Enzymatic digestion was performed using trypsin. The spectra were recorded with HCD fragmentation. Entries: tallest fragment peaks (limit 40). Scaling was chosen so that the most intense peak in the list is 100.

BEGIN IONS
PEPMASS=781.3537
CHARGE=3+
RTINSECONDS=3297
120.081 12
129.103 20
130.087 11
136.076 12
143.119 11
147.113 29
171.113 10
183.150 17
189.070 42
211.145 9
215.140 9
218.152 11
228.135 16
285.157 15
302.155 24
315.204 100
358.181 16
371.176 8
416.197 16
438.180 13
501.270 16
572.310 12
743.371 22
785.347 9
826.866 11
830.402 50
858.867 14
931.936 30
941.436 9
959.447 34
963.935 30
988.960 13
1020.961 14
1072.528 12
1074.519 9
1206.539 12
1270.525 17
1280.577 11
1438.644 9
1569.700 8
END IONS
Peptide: MGINPIM(ox)MSAGELESGNAGEPAK plus a sodium ion in place of a proton (+21.982 Da), site not determined [moderate, 70%]; or MGINPIMM(ox)SAGELESGNAGEPAK with a sodium ion in place of a proton (+21.982 Da) (unlocalised) [very weak, 15%]
These differ only in where the modification sits.
Measured neutral mass: 2341.039 Da
Interpreted peaks (first sequence): 129.103 (y1-H2O); 130.087 (y1-NH3); 143.119 (internal GI-CO); 147.113 (y1); 171.113 (internal GI); 183.150 (internal PI-CO); 189.070 (b2); 211.145 (internal PI); 218.152 (y2); 228.135 (internal IN); 285.157 (internal GIN); 302.155 (b3); 315.204 (y3); 358.181 (internal PIM(ox)); 416.197 (b4); 501.270 (y5); 572.310 (y6); 743.371 (y8); 785.347 (y16^2); 826.866 (y17-CH4SO^2); 830.402 (y9); 858.867 (y17^2); 931.936 (y19-CH4SO^2); 941.436 (y10-H2O); 959.447 (y10); 963.935 (y19^2); 988.960 (y20-CH4SO^2); 1020.961 (y20^2); 1072.528 (y11); 1206.539 (y12-NH3); 1270.525 (b12); 1280.577 (y13); 1438.644 (y15); 1569.700 (y16)